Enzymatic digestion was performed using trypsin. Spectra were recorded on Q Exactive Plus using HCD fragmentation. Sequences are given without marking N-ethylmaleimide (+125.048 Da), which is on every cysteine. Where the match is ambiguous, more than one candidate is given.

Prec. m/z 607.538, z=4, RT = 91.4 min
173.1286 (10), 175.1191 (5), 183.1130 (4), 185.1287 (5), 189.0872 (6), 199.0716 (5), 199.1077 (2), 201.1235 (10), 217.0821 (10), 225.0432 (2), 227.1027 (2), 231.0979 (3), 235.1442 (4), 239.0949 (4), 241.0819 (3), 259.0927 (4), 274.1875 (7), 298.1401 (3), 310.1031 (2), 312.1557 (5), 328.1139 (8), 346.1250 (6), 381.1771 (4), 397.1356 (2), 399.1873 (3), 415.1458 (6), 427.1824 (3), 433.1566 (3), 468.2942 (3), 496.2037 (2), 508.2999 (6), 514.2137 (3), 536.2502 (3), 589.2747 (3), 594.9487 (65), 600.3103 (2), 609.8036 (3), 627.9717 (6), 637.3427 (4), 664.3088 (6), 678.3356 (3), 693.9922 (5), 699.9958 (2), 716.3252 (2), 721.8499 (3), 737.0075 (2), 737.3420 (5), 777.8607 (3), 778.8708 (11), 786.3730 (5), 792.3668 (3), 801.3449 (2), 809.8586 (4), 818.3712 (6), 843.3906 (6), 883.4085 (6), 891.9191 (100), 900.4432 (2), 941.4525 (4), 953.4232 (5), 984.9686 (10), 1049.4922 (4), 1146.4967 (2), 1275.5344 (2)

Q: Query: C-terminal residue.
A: That is arginine (R).

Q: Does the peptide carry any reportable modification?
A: No reportable modification.

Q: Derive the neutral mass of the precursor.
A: First m/z − 1.00728, then × 4: 2426.123 Da.

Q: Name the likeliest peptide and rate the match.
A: LSEESVPENSHYFRDEPHVR (99%)

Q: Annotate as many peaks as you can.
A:
a2	173.1286
y1	175.1191
b2-H2O	183.1130
int(SE-CO)	189.0872
int(SE-H2O)	199.0716
int(PE-CO)	199.1077
b2	201.1235
int(SE)	217.0821
int(PE)	227.1027
int(EE-CO)	231.0979
int(EE-H2O)	241.0819
int(EE)	259.0927
y2	274.1875
b3-H2O	312.1557
int(SEE-H2O)	328.1139
int(SEE)	346.1250
int(SEES)	433.1566
y4	508.2999
y14 3+	594.9487
y9 2+	609.8036
y15 3+	627.9717
y5	637.3427
y10 2+	678.3356
y17 3+	699.9958
y11 2+	721.8499
y12 2+	778.8708
y13 2+	843.3906
y14-NH3 2+	883.4085
y14 2+	891.9191
y15 2+	941.4525
y16 2+	984.9686
y17 2+	1049.4922
Probable co-eluting peptide: ALFGHLNM[Oxidation]QQQM[Oxidation]DVR, charge 3, m/z 607.29; its peaks: b2 185.1287, y4 536.2502, y5 664.3088, y6 792.3668, b8 900.4432